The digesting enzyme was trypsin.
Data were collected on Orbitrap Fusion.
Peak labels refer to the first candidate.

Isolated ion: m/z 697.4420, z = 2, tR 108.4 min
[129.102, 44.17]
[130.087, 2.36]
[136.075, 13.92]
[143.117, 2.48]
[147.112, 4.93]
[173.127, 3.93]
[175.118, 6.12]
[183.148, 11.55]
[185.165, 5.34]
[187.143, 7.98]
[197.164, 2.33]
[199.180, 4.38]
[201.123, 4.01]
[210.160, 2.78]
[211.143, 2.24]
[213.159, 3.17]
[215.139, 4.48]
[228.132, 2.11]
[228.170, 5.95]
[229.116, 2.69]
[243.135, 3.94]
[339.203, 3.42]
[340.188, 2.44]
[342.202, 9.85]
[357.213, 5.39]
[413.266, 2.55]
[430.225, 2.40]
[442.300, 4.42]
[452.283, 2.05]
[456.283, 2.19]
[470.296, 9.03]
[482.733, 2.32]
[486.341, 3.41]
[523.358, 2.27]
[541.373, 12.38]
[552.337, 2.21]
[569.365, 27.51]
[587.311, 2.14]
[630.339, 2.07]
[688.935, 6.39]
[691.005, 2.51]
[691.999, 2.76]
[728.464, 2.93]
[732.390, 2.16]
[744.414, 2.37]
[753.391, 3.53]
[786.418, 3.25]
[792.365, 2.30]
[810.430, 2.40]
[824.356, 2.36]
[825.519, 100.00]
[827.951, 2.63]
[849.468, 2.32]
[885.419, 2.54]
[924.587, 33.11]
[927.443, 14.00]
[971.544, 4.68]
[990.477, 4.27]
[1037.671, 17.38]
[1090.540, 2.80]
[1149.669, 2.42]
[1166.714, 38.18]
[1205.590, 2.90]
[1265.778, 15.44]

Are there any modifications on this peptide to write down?
No modification to report.

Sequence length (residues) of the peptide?
It contains 12 residues.

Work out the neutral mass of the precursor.
1392.869 Da = 2 × (m/z − 1.00728).

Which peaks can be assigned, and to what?
* 175.118 = y1 +R
* 486.341 = y4 +VIV
* 728.464 = y6 +LE
* 825.519 = y7 +P
* 413.266 = y7^2
* 924.587 = y8 +V
* 1037.671 = y9 +I
* 1166.714 = y10 +E
* 1265.778 = y11 +V
* 228.170 = b2 +KV
* 357.213 = b3 +E
* 470.296 = b4 +I
* 569.365 = b5 +V
* 210.160 = b2-18
* 211.143 = b2-17
* 339.203 = b3-18
* 340.188 = b3-17
* 452.283 = b4-18
* 552.337 = b5-17
* 442.300 = a4
* 541.373 = a5
* 688.935 = parent-17^2
* 185.165 = int IV-28
* 201.123 = int VE-28
* 213.159 = int IV
* 215.139 = int EI-28
* 229.116 = int VE
* 243.135 = int EI
* 342.202 = int VEI

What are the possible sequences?
KVEIVPLEVIVR (99%)